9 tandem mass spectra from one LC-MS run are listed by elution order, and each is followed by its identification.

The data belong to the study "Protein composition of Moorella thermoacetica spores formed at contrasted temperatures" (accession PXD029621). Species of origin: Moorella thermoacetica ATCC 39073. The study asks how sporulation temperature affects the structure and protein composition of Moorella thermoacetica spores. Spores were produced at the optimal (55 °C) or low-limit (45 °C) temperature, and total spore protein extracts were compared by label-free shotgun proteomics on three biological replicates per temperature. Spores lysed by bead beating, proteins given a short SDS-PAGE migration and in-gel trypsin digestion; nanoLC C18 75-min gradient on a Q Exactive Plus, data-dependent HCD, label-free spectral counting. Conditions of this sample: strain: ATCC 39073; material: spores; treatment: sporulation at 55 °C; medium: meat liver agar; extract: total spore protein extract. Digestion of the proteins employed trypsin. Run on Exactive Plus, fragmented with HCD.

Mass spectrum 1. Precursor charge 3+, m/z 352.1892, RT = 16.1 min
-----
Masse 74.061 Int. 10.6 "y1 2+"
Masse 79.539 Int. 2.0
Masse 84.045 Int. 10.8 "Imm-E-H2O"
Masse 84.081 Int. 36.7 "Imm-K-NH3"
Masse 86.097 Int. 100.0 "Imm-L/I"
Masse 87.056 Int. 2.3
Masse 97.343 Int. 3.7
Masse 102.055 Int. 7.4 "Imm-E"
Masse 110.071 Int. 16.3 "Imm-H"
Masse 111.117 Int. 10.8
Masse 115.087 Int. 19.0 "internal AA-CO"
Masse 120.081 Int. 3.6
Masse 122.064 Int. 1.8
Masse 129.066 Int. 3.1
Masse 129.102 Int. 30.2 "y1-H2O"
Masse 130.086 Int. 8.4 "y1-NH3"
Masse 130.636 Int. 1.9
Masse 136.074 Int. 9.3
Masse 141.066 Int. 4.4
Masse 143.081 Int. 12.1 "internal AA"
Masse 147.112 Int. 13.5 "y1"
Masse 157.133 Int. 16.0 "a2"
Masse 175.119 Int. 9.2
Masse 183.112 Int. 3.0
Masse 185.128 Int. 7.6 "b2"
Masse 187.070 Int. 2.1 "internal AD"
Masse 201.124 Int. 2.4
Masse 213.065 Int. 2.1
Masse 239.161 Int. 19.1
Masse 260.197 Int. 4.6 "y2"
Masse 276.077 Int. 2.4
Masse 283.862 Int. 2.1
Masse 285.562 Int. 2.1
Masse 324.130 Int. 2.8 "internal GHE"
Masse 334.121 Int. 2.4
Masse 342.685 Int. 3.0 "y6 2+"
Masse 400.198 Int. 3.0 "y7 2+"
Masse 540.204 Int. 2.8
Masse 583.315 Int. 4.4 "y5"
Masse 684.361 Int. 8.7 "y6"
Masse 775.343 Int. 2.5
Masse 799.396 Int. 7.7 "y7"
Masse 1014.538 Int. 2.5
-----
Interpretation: LAADTGHEIK - 0.99
Modifications: none | Monoisotopic mass: 1053.5455 Da | Stretches of unproven order: L1-A2, G6-E8

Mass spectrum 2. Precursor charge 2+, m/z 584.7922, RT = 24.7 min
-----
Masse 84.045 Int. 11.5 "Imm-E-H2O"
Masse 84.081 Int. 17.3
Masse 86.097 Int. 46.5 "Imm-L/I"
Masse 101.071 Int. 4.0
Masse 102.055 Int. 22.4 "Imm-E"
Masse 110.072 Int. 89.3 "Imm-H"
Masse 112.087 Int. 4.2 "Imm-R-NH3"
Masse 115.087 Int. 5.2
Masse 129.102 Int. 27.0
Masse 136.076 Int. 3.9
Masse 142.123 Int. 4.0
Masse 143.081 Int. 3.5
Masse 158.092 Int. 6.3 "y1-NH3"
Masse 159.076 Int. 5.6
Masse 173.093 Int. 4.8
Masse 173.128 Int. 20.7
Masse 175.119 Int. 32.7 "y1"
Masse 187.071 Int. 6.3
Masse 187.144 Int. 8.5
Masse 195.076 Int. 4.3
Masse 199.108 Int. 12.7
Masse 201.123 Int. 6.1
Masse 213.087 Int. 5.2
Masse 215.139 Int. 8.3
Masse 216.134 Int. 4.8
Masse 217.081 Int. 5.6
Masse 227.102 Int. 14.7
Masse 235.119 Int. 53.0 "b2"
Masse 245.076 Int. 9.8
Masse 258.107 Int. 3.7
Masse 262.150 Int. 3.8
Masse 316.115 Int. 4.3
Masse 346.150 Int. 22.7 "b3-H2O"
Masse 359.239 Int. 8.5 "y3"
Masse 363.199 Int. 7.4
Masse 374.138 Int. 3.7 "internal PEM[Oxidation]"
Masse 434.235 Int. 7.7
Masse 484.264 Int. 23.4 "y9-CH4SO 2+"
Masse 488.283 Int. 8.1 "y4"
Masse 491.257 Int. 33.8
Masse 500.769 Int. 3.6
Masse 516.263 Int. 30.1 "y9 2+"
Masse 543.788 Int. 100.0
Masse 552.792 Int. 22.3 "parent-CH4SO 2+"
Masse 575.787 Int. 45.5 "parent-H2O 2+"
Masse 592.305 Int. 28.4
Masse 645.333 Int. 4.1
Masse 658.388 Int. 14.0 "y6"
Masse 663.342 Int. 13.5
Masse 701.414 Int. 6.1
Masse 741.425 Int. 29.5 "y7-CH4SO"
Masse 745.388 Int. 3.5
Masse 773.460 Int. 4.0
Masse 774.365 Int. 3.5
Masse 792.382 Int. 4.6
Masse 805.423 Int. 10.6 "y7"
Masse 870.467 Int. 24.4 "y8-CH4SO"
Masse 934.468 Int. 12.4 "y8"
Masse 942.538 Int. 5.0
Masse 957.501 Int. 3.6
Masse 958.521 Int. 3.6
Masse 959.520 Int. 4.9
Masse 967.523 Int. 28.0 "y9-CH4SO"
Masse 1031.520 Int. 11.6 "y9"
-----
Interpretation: HPEM[Oxidation]GIEIAR - 0.99
Modifications: oxidation on M4 | Monoisotopic mass: 1167.5706 Da | Stretches of unproven order: G5-I6, I8-A9
Probably co-isolated: LTSKGTIAADEATGATSR/3 at m/z 583.97, with b2 215.139, y2 262.150, y3 363.199, y4 434.235, y5 491.257, y6 592.305, y7 663.342, y8 792.382, b10 958.521

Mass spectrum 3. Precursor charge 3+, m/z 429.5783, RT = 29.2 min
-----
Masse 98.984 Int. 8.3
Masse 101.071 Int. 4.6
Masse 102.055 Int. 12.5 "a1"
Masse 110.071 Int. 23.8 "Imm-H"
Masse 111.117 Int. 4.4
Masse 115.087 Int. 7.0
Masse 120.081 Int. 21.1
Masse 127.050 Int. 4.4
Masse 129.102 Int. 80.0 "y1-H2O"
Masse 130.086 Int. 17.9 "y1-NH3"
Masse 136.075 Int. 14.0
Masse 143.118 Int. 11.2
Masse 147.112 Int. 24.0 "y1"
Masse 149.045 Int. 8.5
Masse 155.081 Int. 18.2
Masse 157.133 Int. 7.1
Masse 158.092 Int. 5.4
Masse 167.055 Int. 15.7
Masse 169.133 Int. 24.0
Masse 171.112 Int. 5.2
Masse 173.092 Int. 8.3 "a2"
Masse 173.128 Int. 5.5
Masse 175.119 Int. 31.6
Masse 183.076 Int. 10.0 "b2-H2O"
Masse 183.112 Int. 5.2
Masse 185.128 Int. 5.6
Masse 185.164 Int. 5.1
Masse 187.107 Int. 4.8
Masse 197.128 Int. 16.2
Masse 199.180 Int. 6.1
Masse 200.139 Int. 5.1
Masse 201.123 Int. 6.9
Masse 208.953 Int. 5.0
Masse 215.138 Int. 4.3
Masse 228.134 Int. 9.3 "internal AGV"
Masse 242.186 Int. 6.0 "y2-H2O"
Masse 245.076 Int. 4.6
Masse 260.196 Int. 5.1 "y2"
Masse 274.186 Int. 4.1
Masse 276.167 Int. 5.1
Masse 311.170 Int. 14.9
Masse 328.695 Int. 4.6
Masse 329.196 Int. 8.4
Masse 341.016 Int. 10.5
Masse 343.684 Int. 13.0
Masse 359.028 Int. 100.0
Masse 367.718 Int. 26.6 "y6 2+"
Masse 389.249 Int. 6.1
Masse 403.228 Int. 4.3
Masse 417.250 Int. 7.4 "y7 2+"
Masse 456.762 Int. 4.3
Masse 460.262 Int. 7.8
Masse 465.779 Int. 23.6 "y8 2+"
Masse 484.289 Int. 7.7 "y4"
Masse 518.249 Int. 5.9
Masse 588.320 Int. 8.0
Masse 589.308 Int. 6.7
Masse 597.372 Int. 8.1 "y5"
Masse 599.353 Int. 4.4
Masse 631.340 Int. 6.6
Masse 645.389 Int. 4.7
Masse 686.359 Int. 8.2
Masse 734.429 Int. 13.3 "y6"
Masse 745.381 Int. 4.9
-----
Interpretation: EAGVPVHISHLK - 0.99
Modifications: none | Monoisotopic mass: 1285.7143 Da | Stretches of unproven order: E1-V4, S9-H10

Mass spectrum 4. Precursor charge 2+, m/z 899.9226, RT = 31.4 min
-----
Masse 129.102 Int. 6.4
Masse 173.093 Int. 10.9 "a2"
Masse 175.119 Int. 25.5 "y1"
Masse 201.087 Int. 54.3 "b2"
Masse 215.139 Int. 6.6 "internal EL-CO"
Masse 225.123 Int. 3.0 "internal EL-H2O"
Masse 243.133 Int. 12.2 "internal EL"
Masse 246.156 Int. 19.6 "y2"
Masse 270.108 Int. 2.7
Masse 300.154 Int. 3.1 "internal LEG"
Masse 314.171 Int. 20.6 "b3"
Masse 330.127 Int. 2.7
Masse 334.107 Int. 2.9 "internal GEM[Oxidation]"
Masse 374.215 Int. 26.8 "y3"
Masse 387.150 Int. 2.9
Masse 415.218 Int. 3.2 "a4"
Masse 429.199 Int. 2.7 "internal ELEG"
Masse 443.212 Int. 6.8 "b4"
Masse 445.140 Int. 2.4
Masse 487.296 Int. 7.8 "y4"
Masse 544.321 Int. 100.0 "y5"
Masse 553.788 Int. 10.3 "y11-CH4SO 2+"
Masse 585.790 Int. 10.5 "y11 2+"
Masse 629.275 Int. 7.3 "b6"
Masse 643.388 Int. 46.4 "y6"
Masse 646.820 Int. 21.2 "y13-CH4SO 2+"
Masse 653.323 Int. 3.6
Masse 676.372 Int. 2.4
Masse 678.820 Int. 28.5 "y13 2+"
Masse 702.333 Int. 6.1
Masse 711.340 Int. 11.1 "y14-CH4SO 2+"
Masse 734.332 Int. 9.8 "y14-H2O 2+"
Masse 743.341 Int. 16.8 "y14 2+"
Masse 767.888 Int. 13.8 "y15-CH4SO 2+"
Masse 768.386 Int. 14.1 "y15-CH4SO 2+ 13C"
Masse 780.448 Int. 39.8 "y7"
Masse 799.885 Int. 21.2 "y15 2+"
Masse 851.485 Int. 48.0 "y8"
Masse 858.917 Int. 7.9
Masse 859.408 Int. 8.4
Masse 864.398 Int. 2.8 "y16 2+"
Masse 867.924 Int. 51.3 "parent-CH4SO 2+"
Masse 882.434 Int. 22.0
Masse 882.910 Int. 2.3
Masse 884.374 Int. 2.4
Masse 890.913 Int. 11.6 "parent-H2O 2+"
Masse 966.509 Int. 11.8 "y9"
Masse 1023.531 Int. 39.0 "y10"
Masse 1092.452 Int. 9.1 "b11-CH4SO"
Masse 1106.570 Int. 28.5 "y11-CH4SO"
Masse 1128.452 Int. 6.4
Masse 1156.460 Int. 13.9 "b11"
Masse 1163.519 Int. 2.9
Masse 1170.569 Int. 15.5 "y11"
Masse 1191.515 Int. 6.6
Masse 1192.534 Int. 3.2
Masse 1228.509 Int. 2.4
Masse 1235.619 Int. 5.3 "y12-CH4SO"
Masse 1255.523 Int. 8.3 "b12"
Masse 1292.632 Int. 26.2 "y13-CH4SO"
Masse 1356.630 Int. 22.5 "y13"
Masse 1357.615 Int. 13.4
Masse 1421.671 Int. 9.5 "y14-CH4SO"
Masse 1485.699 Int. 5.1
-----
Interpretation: AELEGEM[Oxidation]GDAHVGLQAR - 0.99
Modifications: oxidation on M7 | Monoisotopic mass: 1797.8316 Da | Stretches of unproven order: G5-E6

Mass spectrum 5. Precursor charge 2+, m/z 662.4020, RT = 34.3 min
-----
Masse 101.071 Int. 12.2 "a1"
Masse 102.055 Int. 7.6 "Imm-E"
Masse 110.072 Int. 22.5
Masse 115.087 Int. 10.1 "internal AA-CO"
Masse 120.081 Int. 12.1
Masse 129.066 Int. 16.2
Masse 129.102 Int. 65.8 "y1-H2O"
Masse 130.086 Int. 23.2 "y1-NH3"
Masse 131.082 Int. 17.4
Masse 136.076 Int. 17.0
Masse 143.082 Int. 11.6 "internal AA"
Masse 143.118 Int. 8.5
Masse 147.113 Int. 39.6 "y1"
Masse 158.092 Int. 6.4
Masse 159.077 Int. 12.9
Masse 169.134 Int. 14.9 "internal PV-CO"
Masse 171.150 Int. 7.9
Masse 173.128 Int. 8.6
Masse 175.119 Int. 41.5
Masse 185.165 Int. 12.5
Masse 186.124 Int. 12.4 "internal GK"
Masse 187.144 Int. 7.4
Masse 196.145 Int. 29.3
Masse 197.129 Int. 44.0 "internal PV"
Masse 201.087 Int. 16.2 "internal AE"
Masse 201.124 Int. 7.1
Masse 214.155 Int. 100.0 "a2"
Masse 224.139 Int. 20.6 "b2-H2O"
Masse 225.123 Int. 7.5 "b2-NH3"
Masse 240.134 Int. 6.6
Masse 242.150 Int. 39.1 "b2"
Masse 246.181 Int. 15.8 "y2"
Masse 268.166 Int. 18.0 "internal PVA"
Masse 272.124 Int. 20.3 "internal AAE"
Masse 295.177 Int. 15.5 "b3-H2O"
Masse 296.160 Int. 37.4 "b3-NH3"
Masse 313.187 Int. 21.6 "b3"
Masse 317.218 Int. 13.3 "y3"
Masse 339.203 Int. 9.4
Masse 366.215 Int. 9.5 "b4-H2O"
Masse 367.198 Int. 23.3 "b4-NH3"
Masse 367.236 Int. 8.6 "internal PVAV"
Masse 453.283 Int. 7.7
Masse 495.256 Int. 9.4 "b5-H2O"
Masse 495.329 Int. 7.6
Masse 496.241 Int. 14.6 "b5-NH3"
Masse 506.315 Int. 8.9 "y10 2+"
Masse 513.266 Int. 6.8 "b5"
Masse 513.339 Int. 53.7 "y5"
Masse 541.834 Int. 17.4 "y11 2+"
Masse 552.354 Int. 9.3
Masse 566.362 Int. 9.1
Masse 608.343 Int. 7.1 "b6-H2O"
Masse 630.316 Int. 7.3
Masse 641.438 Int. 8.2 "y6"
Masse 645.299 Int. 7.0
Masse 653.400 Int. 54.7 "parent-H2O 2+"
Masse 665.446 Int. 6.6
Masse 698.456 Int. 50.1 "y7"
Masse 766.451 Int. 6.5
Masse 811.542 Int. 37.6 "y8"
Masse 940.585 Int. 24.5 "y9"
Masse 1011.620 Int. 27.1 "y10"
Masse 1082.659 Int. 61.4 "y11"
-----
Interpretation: QIAAELGKPVAVK - 0.99
Modifications: none | Monoisotopic mass: 1322.7922 Da | Stretches of unproven order: Q1-I2, P9-V10

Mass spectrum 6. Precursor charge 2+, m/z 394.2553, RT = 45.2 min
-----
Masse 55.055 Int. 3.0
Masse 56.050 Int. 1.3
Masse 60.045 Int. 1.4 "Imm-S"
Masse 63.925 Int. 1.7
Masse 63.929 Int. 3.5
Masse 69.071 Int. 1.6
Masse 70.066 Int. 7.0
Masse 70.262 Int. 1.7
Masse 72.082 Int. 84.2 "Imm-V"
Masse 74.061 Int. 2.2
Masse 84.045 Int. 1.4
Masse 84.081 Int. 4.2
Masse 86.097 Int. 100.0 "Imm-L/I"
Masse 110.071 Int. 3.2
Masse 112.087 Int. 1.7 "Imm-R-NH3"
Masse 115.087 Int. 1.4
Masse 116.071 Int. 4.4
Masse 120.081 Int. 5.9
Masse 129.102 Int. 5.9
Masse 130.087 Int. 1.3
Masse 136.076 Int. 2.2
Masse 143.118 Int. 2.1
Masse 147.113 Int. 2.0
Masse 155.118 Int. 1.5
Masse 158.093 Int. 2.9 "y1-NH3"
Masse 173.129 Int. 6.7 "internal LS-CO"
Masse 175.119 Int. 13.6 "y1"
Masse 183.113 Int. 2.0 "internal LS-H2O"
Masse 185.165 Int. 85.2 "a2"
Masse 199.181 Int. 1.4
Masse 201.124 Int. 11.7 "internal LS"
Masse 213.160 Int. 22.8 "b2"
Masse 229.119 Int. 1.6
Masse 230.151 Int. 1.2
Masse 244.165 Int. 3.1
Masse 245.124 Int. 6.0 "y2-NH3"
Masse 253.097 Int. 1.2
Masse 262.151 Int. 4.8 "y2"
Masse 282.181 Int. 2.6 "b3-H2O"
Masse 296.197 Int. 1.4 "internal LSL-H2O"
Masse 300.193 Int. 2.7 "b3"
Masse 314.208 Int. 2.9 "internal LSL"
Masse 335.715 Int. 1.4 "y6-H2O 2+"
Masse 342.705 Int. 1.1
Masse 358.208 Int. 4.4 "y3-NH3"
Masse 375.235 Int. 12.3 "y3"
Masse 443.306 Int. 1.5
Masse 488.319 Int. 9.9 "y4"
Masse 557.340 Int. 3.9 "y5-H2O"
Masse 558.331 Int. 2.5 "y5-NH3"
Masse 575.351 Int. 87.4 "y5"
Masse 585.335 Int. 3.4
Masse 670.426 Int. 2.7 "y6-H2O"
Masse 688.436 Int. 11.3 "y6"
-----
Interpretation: VLSLLSR - 0.99
Modifications: none | Monoisotopic mass: 786.4963 Da | Stretches of unproven order: none

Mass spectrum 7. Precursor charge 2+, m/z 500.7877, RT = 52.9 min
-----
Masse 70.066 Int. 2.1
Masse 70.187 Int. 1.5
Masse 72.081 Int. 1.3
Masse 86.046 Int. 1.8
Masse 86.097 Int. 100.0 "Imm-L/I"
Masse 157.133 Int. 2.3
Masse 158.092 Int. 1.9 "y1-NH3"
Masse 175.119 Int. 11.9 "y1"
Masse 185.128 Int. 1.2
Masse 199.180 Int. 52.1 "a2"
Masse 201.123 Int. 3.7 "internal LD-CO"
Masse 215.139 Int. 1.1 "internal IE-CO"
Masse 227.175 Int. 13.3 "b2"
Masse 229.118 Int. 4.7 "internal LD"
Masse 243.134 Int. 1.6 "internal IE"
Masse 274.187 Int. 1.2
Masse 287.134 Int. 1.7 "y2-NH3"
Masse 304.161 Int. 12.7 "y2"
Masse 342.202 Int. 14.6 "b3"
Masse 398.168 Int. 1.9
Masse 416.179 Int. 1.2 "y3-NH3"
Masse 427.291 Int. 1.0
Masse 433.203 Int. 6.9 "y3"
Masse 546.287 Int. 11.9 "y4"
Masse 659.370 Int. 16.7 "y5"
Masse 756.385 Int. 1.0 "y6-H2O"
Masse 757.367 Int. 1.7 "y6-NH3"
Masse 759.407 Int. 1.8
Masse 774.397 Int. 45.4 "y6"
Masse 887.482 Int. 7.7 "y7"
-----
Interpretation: LLDLIEER - 0.99
Modifications: none | Monoisotopic mass: 999.5601 Da | Stretches of unproven order: none

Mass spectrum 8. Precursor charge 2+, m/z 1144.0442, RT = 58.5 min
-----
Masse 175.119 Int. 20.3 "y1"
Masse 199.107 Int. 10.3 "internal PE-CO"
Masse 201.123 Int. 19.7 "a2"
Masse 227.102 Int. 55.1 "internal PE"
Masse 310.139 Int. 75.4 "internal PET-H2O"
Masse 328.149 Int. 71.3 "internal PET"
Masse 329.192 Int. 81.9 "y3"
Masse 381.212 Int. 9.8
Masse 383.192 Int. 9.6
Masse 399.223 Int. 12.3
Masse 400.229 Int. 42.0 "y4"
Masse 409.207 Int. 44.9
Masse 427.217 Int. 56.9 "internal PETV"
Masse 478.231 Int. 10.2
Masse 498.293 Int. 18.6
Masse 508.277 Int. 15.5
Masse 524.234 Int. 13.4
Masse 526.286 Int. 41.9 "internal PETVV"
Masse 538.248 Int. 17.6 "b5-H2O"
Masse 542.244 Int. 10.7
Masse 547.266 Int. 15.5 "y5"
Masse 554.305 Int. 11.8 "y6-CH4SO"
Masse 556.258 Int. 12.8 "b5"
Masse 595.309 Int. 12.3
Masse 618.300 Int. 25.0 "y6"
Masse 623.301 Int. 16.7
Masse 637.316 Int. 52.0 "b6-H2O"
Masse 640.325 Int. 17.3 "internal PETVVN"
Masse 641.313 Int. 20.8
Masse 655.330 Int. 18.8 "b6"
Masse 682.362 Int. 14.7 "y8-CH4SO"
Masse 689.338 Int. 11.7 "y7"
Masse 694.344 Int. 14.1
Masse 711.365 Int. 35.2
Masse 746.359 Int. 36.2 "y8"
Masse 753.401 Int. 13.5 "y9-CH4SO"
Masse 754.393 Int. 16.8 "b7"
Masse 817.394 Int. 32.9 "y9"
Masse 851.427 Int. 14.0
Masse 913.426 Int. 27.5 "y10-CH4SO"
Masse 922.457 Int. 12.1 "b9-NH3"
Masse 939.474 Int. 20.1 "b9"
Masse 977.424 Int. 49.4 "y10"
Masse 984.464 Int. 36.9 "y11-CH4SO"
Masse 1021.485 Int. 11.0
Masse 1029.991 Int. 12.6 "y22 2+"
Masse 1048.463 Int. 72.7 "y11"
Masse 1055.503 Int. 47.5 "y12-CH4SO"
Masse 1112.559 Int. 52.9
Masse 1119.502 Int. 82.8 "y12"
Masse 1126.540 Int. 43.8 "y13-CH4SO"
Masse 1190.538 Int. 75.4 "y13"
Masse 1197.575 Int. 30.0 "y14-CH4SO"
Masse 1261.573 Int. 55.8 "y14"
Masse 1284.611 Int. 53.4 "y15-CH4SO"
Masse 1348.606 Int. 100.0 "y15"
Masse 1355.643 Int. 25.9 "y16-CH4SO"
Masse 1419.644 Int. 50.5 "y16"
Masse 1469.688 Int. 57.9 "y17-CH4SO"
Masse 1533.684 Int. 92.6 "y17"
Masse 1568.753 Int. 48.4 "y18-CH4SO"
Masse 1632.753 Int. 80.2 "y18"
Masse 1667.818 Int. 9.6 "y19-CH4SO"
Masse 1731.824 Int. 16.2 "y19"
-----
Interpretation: DIPETVVNASAAAAC[Carbamidomethyl]AGAAM[Oxidation]APGR - 0.99
Modifications: carbamidomethylation on C15 and oxidation on M20 | Monoisotopic mass: 2286.0733 Da | Stretches of unproven order: D1-I2, P3-T5, P22-G23

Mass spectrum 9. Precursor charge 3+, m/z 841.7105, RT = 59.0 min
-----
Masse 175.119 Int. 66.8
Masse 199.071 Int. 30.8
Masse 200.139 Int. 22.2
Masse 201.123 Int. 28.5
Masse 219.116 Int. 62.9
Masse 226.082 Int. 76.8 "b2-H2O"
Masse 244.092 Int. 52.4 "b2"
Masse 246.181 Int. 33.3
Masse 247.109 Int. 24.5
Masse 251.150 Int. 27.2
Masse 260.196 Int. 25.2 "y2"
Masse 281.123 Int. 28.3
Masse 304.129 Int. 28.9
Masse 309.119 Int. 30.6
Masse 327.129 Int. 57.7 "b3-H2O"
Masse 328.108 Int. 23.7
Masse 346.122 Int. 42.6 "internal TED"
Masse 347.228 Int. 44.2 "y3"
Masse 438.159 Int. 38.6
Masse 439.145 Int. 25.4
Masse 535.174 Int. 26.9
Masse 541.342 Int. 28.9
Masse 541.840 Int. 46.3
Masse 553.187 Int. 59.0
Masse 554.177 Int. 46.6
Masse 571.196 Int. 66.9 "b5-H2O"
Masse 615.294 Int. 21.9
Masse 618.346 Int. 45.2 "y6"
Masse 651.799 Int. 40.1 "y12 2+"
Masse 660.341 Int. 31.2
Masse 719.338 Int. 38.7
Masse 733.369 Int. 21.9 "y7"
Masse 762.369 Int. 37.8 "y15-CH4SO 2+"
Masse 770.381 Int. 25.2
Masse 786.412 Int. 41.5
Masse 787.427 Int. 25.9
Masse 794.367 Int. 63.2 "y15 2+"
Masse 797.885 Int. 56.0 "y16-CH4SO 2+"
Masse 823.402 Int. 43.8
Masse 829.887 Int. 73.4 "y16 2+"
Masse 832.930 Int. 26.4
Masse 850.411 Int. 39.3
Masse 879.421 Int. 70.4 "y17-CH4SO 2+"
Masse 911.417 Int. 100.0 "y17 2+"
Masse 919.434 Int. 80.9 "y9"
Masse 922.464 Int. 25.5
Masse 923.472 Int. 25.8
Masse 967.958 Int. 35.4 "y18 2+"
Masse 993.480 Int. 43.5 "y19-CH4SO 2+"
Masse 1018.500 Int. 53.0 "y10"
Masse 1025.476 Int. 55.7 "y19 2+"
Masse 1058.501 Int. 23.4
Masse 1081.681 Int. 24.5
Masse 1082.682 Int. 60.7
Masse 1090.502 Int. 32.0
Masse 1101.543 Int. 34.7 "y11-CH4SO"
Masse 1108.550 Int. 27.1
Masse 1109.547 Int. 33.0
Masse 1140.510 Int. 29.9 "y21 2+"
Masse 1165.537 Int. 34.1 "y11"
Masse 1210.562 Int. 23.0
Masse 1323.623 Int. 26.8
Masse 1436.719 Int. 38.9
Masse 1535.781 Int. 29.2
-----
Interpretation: ENTEDLYAGVEHM[Oxidation]VGEDAAESIK - 0.99
Modifications: oxidation on M13 | Monoisotopic mass: 2522.1119 Da | Stretches of unproven order: E1-N2, T3-E4, G9-E11, G15-E16, A18-E20, I22-K23